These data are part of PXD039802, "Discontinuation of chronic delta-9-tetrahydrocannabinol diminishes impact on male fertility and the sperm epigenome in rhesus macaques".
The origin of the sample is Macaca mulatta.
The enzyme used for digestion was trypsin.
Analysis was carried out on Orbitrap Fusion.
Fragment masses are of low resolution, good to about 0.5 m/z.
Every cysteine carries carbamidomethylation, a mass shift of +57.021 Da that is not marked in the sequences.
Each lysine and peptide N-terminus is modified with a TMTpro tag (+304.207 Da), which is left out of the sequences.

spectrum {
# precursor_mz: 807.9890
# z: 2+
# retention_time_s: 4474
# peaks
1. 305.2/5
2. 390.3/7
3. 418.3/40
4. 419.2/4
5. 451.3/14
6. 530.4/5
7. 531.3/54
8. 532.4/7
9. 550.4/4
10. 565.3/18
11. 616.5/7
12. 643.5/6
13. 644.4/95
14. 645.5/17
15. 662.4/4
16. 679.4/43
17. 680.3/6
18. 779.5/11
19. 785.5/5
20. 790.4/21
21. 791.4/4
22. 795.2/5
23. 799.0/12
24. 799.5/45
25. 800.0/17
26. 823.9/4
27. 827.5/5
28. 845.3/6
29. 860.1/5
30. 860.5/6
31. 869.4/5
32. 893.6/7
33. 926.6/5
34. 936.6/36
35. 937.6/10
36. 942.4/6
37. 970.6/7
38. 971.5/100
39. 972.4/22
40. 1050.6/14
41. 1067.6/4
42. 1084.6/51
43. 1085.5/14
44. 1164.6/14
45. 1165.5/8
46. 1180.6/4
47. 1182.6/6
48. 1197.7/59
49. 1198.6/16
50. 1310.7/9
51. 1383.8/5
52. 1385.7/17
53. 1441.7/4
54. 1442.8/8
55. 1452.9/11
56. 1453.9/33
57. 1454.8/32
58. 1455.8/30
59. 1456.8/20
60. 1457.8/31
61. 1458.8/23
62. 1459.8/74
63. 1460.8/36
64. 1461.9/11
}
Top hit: LLIYENNK, probability 0.98
Modifications: only the fixed ones | Elemental formula: C62[13C]14H125N13[15N]4O20 | Precursor error: -0.2 ppm | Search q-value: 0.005 | Measured neutral mass: 1613.963 Da | Order taken from the database: Y4-E5
Labelled peaks: 451.3 y(1), 565.3 y(2), 679.4 y(3), 971.5 y(5), 1084.6 y(6), 1197.7 y(7), 418.3 b(1), 531.3 b(2), 644.4 b(3), 936.6 b(5), 1050.6 b(6), 1164.6 b(7), 662.4 y(3)-NH3, 790.4 y(4)-H2O, 1067.6 y(6)-NH3, 1180.6 y(7)-NH3, 390.3 a(1), 616.5 a(3), 779.5 a(4), 799.0 precursor-H2O 2+, 419.2 b(1) isotope, 532.4 b(2) isotope, 645.5 b(3) isotope, 680.3 y(3) isotope, 937.6 b(5) isotope, 972.4 y(5) isotope, 1085.5 y(6) isotope, 1165.5 b(7) isotope, 1198.6 y(7) isotope